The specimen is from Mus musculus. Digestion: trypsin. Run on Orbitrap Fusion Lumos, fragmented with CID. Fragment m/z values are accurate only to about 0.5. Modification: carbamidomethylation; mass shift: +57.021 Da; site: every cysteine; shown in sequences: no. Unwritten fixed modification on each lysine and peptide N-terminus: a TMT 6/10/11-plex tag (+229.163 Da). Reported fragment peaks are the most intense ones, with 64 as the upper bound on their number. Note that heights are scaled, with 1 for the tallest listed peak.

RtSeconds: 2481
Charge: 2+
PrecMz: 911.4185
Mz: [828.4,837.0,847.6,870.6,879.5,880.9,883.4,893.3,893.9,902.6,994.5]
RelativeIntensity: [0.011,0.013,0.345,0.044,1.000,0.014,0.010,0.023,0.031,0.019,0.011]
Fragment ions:
b6-18 847.6
Candidate peptides:
1) M[+15.9949]QSSVSESSFQM[+15.9949]GR | uncertain
Precursor neutral mass: 1820.822 Da